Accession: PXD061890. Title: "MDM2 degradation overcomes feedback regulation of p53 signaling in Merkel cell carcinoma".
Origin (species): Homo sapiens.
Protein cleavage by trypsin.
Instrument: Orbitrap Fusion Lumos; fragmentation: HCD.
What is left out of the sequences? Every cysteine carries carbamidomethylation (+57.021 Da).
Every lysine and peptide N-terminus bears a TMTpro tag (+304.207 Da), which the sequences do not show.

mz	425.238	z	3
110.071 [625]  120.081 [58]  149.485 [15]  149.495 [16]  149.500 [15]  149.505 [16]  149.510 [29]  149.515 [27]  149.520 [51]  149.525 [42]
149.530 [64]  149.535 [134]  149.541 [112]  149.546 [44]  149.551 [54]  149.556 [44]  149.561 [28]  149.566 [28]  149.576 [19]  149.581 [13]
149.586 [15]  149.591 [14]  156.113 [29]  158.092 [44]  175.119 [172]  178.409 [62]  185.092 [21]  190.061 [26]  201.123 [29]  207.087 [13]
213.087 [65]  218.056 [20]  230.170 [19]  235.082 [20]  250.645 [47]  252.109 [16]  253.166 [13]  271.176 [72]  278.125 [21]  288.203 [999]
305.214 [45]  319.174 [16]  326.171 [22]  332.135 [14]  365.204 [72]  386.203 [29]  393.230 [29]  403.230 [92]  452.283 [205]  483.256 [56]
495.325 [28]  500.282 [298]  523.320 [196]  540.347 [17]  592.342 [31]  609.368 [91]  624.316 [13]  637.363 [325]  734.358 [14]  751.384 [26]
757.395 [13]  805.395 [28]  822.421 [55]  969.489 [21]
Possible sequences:
1. FANHPDLR (confidence 99%)
Chemical formula: C51[13C]7H89N15[15N]2O15; Calculated mass: 1272.6900 Da; Explained intensity: 75%; Cleavages seen: 7 of 7; Protein: NADH dehydrogenase [ubiquinone] iron-sulfur protein 3, mitochondrial (NDUFS3, O75489); Protein positions: 178-185; Species: Homo sapiens; Precursor neutral mass: 1272.692 Da; Order taken from the database: none
What each peak is:
y1 175.119
y2 288.203
y3 403.230
y4 500.282
y4^2+ 250.645
y5^2+ 319.174
y6 751.384
y7 822.421
b1 452.283
b2 523.320
b3 637.363
y1-NH3 158.092
y2-NH3 271.176
y3-NH3 386.203
y4-NH3 483.256
y6-NH3 734.358
y7-NH3 805.395
b4-NH3 757.395
a2 495.325
a3 609.368
int(PD-CO) 185.092
int(PD) 213.087
int(NH) 252.109
int(PDL) 326.171
Imm-H 110.071
Imm-F 120.081
intact tag 305.214